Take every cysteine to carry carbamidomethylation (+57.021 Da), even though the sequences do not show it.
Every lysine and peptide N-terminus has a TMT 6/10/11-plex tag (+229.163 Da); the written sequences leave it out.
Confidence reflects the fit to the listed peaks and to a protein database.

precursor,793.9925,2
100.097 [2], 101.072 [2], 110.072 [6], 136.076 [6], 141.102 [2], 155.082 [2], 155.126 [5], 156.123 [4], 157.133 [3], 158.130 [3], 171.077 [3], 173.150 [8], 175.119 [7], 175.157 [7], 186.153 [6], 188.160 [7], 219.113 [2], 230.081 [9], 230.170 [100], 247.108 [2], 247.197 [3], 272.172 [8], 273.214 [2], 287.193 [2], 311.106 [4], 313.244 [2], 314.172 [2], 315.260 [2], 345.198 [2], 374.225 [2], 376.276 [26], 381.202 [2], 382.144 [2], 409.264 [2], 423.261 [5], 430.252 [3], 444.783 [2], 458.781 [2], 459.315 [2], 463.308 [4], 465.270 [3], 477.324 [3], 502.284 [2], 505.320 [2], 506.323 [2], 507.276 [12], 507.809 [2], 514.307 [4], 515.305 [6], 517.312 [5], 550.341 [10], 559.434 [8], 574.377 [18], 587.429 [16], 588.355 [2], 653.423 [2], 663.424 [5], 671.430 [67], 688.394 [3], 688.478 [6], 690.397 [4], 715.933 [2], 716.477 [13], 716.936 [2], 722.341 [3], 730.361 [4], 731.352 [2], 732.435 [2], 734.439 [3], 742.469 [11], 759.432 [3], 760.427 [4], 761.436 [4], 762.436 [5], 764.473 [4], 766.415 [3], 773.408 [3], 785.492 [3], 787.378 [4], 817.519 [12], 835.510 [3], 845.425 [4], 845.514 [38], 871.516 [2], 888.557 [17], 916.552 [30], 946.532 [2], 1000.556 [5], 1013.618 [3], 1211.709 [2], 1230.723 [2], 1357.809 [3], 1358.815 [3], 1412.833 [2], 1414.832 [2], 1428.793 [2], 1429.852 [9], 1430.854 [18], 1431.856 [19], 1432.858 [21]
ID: KEEAPPTK
Est. probability: 99%
Modified residues: only the fixed ones
Mass error: +3.6 ppm
Matched intensity: 53%
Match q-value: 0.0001
Source protein: Titin (Ttn, A2ASS6)
Measured neutral mass: 1585.970 Da
Labelled peaks: 230.170 = tag ion | 376.276 = y1 | 458.781 = b4++ | 459.315 = y2-H2O | 477.324 = y2 | 559.434 = a1 | 574.377 = y3 | 587.429 = b1 | 653.423 = y4-H2O | 671.430 = y4 | 688.478 = a2 | 716.477 = b2 | 742.469 = y5 | 817.519 = a3 | 845.514 = b3 | 871.516 = y6 | 888.557 = a4 | 916.552 = b4 | 1000.556 = y7 | 1013.618 = b5 | 1211.709 = b7

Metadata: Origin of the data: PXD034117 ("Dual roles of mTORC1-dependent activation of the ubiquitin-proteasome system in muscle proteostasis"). The sample under study is from Mus musculus. Cleaved with trypsin. Acquisition was done on Q Exactive HF.